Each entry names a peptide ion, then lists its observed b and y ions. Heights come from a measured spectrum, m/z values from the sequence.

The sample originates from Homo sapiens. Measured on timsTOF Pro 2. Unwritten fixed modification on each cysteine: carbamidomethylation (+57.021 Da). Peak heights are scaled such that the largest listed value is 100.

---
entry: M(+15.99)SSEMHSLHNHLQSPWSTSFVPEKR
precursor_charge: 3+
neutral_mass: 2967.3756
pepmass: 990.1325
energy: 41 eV
mz_array: [303.214, 529.309, 582.190, 585.737, 628.378, 654.266, 710.808, 719.249, 774.838, 775.446, 862.478, 1050.558, 1220.544, 1333.690]
intensity_array: [74, 88, 54, 28, 40, 38, 100, 83, 48, 72, 46, 31, 43, 57]
label: ["y2", "y4", "b5", "b10(2+)", "y5", "b11(2+)", "b12(2+)", "b6", "b13(2+)", "y6", "y7", "y9", "b21(2+)", "y11"]

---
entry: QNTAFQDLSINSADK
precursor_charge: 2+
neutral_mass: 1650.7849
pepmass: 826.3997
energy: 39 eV
mz_array: [243.109, 344.156, 420.209, 534.252, 647.336, 690.321, 734.368, 805.348, 847.452, 918.432, 962.479, 1090.537, 1237.606, 1308.643]
intensity_array: [100, 67, 43, 100, 25, 42, 89, 53, 64, 51, 82, 73, 52, 30]
label: ["b2", "b3", "y4", "y5", "y6", "b6", "y7", "b7", "y8", "b8", "y9", "y10", "y11", "y12"]

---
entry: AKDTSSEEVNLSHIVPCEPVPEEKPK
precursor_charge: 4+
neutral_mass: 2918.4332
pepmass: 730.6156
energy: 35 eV
mz_array: [244.166, 364.203, 372.261, 501.303, 526.785, 630.346, 655.326, 699.828, 719.321, 727.398, 756.370, 805.905, 826.467, 848.363, 923.520, 929.990, 934.446, 987.012, 998.968, 1047.494, 1097.028, 1261.591, 1309.646]
intensity_array: [34, 83, 10, 18, 26, 28, 35, 24, 6, 100, 45, 64, 42, 23, 45, 28, 28, 19, 39, 31, 44, 22, 21]
label: ["y2", "y6(2+)", "y3", "y4", "y9(2+)", "y5", "y11(2+)", "b13(2+)", "b7", "y6", "b14(2+)", "b15(2+)", "y7", "b8", "y8", "y16(2+)", "b17(2+)", "y17(2+)", "b18(2+)", "b19(2+)", "b20(2+)", "b12", "y11"]

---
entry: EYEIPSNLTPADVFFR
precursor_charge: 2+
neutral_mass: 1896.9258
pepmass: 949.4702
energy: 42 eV
mz_array: [293.113, 322.187, 422.156, 469.256, 535.240, 568.324, 683.351, 754.388, 833.368, 851.441, 946.452, 952.489, 1179.616, 1363.700]
intensity_array: [45, 64, 100, 45, 48, 40, 22, 30, 50, 27, 39, 26, 15, 10]
label: ["b2", "y2", "b3", "y3", "b4", "y4", "y5", "y6", "b7", "y7", "b8", "y8", "y10", "y12"]

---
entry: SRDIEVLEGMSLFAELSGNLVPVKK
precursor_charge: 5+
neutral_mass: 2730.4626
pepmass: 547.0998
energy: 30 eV
mz_array: [471.329, 472.251, 570.397, 592.356, 601.294, 700.362, 801.467, 813.446, 854.546, 941.578, 999.511]
intensity_array: [100, 36, 25, 32, 14, 25, 35, 21, 23, 25, 20]
label: ["y4", "b4", "y5", "y11(2+)", "b5", "b6", "y15(2+)", "b7", "y8", "y9", "b9"]

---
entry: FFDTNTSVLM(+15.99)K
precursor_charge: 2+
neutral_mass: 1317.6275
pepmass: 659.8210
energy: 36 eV
mz_array: [294.148, 295.144, 407.232, 410.171, 506.301, 511.219, 593.333, 625.262, 694.380, 726.309, 808.423, 813.341, 909.471, 1024.498, 1025.494, 1171.566]
intensity_array: [58, 35, 100, 56, 28, 35, 41, 32, 67, 43, 43, 34, 65, 65, 70, 19]
label: ["y2", "b2", "y3", "b3", "y4", "b4", "y5", "b5", "y6", "b6", "y7", "b7", "y8", "y9", "b9", "y10"]

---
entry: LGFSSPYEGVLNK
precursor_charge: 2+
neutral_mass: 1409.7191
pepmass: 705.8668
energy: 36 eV
mz_array: [318.181, 374.240, 405.213, 492.245, 530.330, 659.372, 822.436, 881.404, 919.488, 1006.520, 1093.552, 1240.621, 1297.642]
intensity_array: [59, 70, 100, 58, 46, 69, 32, 50, 90, 36, 77, 34, 38]
label: ["b3", "y3", "b4", "b5", "y5", "y6", "y7", "b8", "y8", "y9", "y10", "y11", "y12"]

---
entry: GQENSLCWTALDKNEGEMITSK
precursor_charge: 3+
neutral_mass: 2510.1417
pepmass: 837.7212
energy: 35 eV
mz_array: [234.145, 335.193, 429.173, 516.205, 629.289, 682.840, 718.359, 765.381, 861.922, 941.937, 998.479, 1041.995, 1099.017, 1163.538]
intensity_array: [34, 38, 32, 28, 25, 38, 44, 29, 52, 51, 41, 100, 36, 24]
label: ["y2", "y3", "b4", "b5", "b6", "y12(2+)", "y13(2+)", "y7", "y15(2+)", "y16(2+)", "y17(2+)", "y18(2+)", "y19(2+)", "y20(2+)"]

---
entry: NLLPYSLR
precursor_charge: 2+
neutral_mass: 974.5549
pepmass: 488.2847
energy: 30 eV
mz_array: [228.134, 341.218, 375.235, 538.298, 635.351, 748.435, 861.519]
intensity_array: [20, 15, 11, 15, 100, 26, 8]
label: ["b2", "b3", "y3", "y4", "y5", "y6", "y7"]

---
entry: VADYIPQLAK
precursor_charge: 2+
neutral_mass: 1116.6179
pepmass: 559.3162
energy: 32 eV
mz_array: [286.140, 331.234, 449.203, 459.293, 556.345, 562.287, 659.340, 669.429, 787.398, 832.493, 947.520, 1018.557]
intensity_array: [11, 17, 27, 20, 100, 17, 13, 21, 12, 15, 21, 13]
label: ["b3", "y3", "b4", "y4", "y5", "b5", "b6", "y6", "b7", "y7", "y8", "y9"]

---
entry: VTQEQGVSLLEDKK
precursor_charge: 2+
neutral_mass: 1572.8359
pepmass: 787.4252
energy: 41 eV
mz_array: [390.235, 458.225, 519.277, 586.283, 632.361, 742.373, 832.477, 931.546, 942.489, 988.567, 1116.626, 1245.668, 1373.727, 1474.775]
intensity_array: [79, 39, 54, 60, 82, 29, 100, 54, 61, 73, 58, 42, 49, 69]
label: ["y3", "b4", "y4", "b5", "y5", "b7", "y7", "y8", "b9", "y9", "y10", "y11", "y12", "y13"]

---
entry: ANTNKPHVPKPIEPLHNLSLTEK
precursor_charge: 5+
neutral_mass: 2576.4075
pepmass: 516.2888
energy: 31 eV
mz_array: [490.287, 576.325, 577.319, 649.372, 690.403, 745.914, 763.385, 804.446, 858.488, 862.453, 887.492, 908.022, 941.505, 1054.589, 1151.637, 1280.684]
intensity_array: [55, 100, 34, 36, 34, 37, 28, 27, 37, 17, 27, 45, 44, 22, 29, 23]
label: ["y4", "y10(2+)", "y5", "b12(2+)", "y6", "y13(2+)", "b7", "y7", "y15(2+)", "b8", "b16(2+)", "y16(2+)", "y8", "y9", "b21(2+)", "y11"]